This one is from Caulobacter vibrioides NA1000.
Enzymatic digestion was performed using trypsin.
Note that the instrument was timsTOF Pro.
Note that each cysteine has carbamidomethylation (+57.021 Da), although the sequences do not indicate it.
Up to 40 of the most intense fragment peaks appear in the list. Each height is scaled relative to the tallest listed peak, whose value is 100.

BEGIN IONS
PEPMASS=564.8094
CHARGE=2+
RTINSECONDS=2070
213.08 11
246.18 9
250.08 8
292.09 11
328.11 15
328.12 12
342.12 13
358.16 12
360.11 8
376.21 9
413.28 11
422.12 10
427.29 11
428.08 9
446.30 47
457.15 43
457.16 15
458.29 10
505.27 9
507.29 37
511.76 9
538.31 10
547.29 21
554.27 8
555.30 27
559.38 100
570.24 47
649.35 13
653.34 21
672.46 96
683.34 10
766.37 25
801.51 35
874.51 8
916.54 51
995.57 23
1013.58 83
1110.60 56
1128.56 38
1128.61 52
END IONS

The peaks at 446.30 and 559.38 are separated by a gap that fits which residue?
Peak-to-peak difference 113.08; matches leucine or isoleucine (L/I), residue mass 113.08.

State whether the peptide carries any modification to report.
No, there is none to report.

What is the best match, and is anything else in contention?
DPDEIITVVK
Est. probability: 99%

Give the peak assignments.
213.08 (b2), 246.18 (y2), 328.12 (b3), 358.16 (internal DEI), 427.29 (internal IITV), 446.30 (y4), 457.16 (b4), 507.29 (y9^2), 559.38 (y5), 570.24 (b5), 672.46 (y6), 683.34 (b6), 766.37 (b7-H2O), 801.51 (y7), 916.54 (y8), 995.57 (y9-H2O), 1013.58 (y9), 1128.61 (precursor)

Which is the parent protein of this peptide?
NADP-dependent malic enzyme (CCNA_03663, A0A0H3CFK2), residues 125 to 134.

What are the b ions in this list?
b2, b3, b4, b5 and b6.

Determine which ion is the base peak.
The peak at m/z 559.38 belongs to y5, i.e. the last 5 residues (ITVVK), charge 1+.